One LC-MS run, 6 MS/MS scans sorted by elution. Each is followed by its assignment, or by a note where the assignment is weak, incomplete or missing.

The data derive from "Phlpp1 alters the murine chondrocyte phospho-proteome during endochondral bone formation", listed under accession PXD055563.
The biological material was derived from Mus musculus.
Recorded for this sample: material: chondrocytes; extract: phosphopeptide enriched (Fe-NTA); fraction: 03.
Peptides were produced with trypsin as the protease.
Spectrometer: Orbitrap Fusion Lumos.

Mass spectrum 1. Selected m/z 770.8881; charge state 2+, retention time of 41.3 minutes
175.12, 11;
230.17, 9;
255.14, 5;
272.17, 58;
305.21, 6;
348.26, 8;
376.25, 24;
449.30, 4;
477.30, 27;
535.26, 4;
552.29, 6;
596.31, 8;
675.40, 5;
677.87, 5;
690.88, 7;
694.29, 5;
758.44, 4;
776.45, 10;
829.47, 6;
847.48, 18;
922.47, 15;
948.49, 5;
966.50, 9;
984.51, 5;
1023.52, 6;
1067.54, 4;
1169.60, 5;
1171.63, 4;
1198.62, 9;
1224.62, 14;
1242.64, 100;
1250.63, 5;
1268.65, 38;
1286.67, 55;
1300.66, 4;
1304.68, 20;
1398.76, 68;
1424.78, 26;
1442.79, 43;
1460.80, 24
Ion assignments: y1 +R = 175.12, y2 +P = 272.17, y6 = 694.29, b1 +[+304.2071]-A = 376.25, b2 +T = 477.30, b4 +PT = 675.40, b5 +T = 776.45, b6 +A = 847.48, y2-NH3 = 255.14, y6-H3PO4 = 596.31, y10-H3PO4 = 966.50, y11-H3PO4 = 1067.54, b5-H2O = 758.44, b6-H2O = 829.47, b10-H3PO4 = 1171.63, a1 = 348.26, a2 = 449.30, cleaved tag = 305.21
Top candidate: [+304.2071]-ATPTTAPGTS[+79.9663]PR (probable, 95%)

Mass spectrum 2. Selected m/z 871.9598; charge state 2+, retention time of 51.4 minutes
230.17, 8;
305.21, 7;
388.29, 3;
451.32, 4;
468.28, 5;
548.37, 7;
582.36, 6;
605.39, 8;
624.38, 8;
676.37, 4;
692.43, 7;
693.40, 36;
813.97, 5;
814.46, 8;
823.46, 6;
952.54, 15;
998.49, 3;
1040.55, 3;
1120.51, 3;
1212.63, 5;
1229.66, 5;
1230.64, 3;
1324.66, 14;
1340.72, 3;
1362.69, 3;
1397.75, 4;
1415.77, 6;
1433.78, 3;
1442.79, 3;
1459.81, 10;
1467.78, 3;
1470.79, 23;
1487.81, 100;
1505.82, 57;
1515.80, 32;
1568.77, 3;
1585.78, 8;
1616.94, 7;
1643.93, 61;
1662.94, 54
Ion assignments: y1 +K[+304.2071] = 451.32, y2 +P = 548.37, y3 +G = 605.39, y4 +S = 692.43, y6 +PY = 952.54, b1 +[+304.2071]-Y = 468.28, b2 +R = 624.38, b3-H3PO4 = 693.40, b6-H3PO4 = 1040.55, b6-H2O = 1120.51, cleaved tag = 305.21
Top candidate: [+304.2071]-YRS[+79.9663]PYSGPK[+304.2071] (secure, 99%)

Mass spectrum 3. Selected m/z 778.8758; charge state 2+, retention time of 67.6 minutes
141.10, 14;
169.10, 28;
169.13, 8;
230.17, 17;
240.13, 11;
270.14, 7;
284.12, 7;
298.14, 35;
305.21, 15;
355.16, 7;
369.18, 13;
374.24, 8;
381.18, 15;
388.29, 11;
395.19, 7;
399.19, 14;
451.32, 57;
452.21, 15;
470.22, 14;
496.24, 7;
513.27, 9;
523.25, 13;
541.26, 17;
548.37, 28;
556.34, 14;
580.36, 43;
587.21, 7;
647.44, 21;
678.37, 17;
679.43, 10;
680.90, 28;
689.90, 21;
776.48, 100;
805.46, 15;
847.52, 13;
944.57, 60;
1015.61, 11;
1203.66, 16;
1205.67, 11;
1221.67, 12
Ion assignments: y1 +K[+304.2071] = 451.32, y2 +P = 548.37, y4 +PC[+57.0215] = 805.46, cleaved tag = 305.21
Top candidate: [+304.2071]-S[+79.9663]IS[+79.9663]PC[+57.0215]PK[+304.2071] (probable, 90%)

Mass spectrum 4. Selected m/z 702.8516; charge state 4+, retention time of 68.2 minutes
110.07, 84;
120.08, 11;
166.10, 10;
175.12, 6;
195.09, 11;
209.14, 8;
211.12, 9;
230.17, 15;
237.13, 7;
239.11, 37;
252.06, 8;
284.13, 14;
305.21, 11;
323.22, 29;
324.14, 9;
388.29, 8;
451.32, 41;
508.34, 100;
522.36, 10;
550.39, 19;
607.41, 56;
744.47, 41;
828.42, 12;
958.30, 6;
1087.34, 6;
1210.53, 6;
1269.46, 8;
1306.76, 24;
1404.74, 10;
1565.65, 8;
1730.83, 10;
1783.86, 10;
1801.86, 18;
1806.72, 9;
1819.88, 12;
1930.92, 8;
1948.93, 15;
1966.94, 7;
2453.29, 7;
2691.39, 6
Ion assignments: y1 +K[+304.2071] = 451.32, y2 +G = 508.34, y3 +V = 607.41, y4 +H = 744.47, b16-H3PO4 = 1819.88, b17-H3PO4 = 1966.94, internal HV-CO = 209.14, internal HV = 237.13, imm. H = 110.07, imm. F = 120.08, cleaved tag = 305.21
Top candidate: [+304.2071]-HTFS[+79.9663]GVASVESSSGEAFHVGK[+304.2071] (outside chance, 25%); [+304.2071]-HT[+79.9663]FSGVASVESSSGEAFHVGK[+304.2071] (outside chance, 25%); [+304.2071]-HTFSGVAS[+79.9663]VESSSGEAFHVGK[+304.2071] (outside chance, 15%); [+304.2071]-HTFSGVASVES[+79.9663]SSGEAFHVGK[+304.2071] (outside chance, 10%)
These differ only in where the modification sits.

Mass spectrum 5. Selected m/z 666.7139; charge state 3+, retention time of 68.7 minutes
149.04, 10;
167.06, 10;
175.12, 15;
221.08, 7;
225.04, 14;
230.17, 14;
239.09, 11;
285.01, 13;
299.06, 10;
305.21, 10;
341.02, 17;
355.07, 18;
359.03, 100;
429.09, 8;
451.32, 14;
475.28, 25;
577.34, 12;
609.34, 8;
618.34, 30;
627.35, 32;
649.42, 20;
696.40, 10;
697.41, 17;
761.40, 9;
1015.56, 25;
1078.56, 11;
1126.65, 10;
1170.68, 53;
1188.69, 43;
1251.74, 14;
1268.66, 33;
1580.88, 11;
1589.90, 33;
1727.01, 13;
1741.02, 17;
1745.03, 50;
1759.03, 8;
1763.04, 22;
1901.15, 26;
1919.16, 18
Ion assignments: y1 +K[+304.2071] = 451.32, y3 +PT = 649.42, b6-H3PO4 = 1251.74, cleaved tag = 305.21
Top candidate: [+304.2071]-MNLSK[+304.2071]S[+79.9663]PTK[+304.2071] (favoured, 65%); [+304.2071]-MNLS[+79.9663]K[+304.2071]SPTK[+304.2071] (outside chance, 20%)
These differ only in where the modification sits.

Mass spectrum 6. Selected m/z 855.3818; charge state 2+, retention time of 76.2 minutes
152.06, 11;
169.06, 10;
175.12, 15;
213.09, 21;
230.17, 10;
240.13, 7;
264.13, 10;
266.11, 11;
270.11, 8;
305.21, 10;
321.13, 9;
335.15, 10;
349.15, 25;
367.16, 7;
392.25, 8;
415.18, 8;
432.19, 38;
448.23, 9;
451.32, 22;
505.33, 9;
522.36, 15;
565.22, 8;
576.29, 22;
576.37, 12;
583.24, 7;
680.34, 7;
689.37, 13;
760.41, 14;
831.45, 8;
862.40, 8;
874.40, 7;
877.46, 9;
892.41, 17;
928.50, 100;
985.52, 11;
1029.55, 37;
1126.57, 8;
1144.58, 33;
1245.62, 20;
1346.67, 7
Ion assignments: y1 +R = 175.12, y2 +C[+57.0215] = 335.15, y3 +I = 448.23, y4 +Q = 576.29, y5 +I = 689.37, y6 +A = 760.41, y7 +A = 831.45, y8 +P = 928.50, y9 +T = 1029.55, y10 +D = 1144.58, y11 +T = 1245.62, y12 +T = 1346.67, y10-H2O = 1126.57, b2-H3PO4 = 169.06, b3-H3PO4 = 266.11, b4-H3PO4 = 367.16, b6-H3PO4 = 583.24, internal PAA = 240.13, internal PTTD = 415.18
Top candidate: [+42.0106]-S[+79.9663]GPTTDTPAAIQIC[+57.0215]R (secure, 99%)